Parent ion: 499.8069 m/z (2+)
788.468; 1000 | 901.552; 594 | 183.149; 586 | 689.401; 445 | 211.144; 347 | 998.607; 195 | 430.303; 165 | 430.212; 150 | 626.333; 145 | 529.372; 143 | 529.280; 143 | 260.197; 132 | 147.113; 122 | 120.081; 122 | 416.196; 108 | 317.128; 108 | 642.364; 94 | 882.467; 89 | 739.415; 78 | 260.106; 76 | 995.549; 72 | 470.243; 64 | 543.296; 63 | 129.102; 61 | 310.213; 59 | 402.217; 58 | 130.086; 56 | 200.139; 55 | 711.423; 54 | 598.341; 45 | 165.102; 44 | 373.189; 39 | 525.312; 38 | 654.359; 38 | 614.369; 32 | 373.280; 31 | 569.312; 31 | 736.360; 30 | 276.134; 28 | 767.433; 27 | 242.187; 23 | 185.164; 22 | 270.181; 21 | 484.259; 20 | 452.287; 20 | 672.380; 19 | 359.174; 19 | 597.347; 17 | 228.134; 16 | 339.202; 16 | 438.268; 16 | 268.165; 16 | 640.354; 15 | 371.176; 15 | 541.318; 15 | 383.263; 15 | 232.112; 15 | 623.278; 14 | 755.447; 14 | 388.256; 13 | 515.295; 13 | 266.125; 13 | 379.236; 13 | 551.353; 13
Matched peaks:
| m/z | ion |
|---|---|
| 129.102 | y1-H2O |
| 130.086 | y1-NH3 |
| 147.113 | y1 |
| 183.149 | a2 |
| 211.144 | b2 |
| 232.112 | int(VC[+57.0215]-CO) |
| 242.187 | y2-H2O |
| 260.106 | int(VC[+57.0215]) |
| 260.197 | y2 |
| 270.181 | int(VGI) |
| 310.213 | b3 |
| 317.128 | int(C[+57.0215]VG) |
| 359.174 | int(VC[+57.0215]V) |
| 373.189 | int(LVC[+57.0215]) |
| 373.280 | y3 |
| 383.263 | int(VGIL) |
| 416.196 | int(VC[+57.0215]VG) |
| 430.212 | int(C[+57.0215]VGI) |
| 430.303 | y4 |
| 470.243 | b4 |
| 529.372 | y5 |
| 541.318 | a5 |
| 569.312 | b5 |
| 598.341 | a6 |
| 626.333 | b6 |
| 672.380 | y6-NH3 |
| 689.401 | y6 |
| 711.423 | a7 |
| 739.415 | b7 |
| 788.468 | y7 |
| 901.552 | y8 |
| 998.607 | p |
First choice: PLVC[+57.0215]VGILK (0.99)
Formula: C46H83N11O11S
Error: -0.2 ppm
Intensity explained: 81%
Protein: Hypoxanthine-guanine phosphoribosyltransferase (hpt, P65827)
Taxon: Staphylococcus aureus
Neutral mass: 997.599 Da
Order taken from the database: none

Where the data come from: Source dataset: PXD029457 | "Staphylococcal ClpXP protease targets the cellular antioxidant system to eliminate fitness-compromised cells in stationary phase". The biological material was derived from Staphylococcus aureus. The protease used was trypsin. Tandem mass spectra were obtained on Orbitrap Fusion Lumos.